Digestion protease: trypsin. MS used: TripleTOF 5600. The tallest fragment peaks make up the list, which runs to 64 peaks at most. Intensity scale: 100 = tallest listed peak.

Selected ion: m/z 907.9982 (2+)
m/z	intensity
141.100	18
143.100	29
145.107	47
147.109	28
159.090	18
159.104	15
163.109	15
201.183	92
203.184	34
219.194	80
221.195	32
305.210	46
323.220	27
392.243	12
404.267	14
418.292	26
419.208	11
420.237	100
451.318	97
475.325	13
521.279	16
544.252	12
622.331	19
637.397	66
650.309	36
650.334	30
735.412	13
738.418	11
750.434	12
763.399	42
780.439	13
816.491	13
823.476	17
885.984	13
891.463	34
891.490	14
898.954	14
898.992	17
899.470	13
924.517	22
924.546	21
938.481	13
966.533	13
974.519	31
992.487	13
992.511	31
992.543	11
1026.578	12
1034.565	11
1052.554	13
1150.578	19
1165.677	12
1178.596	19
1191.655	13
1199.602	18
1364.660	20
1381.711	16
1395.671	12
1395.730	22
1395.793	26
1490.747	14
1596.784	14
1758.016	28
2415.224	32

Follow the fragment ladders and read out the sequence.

The precursor m/z of 907.9982 at charge 2+ translates to a neutral mass of 1813.982 Da.

y ions, from the C-terminus, starting at water plus a proton (19.018):
y1 451.318: +432.300 = K(+304.21)
y2 637.397: +186.079 = W
y3 823.476: +186.079 = W
y4 924.517: +101.041 = T
y6 1165.677: +241.160 = tentatively L/I + Q, order unknown
Intact peptide (MH+) less the final y ion: 649.31 = a gap of unknown composition

b ladder from the N-terminus, baseline proton = 1.007:
b1 420.237: +419.230 = D with the terminal +304.21
b2 521.279: +101.042 = T
b3 650.334: +129.055 = E
b4 763.399: +113.065 = L/I
b5 891.463: +128.064 = Q
b6 992.511: +101.048 = T
b7 1178.596: +186.085 = W
b8 1364.660: +186.064 = W
MH+ minus water minus the last b ion: 432.32 = K(+304.21)

Spectrum assigned to (+304.21)-DTELQTWWK(+304.21) (calc. 1813.982 Da). The masses do not tell L from I, so that choice is not read from the ladders.

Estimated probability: 99%
Fragment matches: 159.09: W immonium | 305.21: whole tag | 392.24: a1 | 420.24: b1 | 451.32: y1 | 521.28: b2 | 622.33: a3 | 637.40: y2 | 650.33: b3 | 735.41: a4 | 763.40: b4 | 823.48: y3 | 891.46: b5 | 898.99: prec-H2O 2+ | 899.47: prec-NH3 2+ | 924.52: y4 | 974.52: b6-H2O | 992.51: b6 | 1034.57: y5-H2O | 1165.68: y6 | 1178.60: b7 | 1364.66: b8 | 1395.73: y8